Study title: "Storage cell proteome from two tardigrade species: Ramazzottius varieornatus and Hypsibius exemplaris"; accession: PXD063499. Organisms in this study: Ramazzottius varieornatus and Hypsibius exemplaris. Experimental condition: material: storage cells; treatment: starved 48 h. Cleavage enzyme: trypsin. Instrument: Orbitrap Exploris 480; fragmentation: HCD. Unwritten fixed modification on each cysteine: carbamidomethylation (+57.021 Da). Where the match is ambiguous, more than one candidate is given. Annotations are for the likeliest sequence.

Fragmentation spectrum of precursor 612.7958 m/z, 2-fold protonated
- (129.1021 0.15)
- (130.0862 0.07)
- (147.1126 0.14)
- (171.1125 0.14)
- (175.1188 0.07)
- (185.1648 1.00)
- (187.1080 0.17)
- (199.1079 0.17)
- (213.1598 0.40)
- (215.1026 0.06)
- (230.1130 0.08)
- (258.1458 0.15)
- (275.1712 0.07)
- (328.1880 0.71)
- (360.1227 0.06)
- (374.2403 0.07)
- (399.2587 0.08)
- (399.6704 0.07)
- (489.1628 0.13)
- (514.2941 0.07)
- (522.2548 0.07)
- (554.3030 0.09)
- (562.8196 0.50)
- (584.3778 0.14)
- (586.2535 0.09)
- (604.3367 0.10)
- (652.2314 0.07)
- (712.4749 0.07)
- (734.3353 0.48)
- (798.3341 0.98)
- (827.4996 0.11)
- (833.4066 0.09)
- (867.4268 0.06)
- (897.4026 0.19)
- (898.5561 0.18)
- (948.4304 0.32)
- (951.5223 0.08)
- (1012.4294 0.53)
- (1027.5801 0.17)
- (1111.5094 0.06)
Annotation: y1 +K 147.1126; y4 +M(ox)EY 586.2535; y6 +PD 798.3341; y6++ 399.6704; y7 +V 897.4026; y8 +D 1012.4294; b2 +LV 213.1598; b3 +D 328.1880; y1-H2O 129.1021; y1-NH3 130.0862; y4-CH4SO 522.2548; y6-CH4SO 734.3353; y7-CH4SO 833.4066; y8-CH4SO 948.4304; a2 185.1648; VD-CO internal 187.1080; VD internal 215.1026; PDM(ox) internal 360.1227; PDM(ox)E internal 489.1628; PDM(ox)EY internal 652.2314
First choice: LVDVPDM(ox)EYK
Certainty: 99%
Monoisotopic mass: 1223.5744 Da; Error: +2.2 ppm; Intensity explained: 70%; Cleavages seen: 5 of 9; Taxon: Ramazzottius varieornatus; Order not fixed by the main ion series: L1-V2, P5-D6, M7-Y9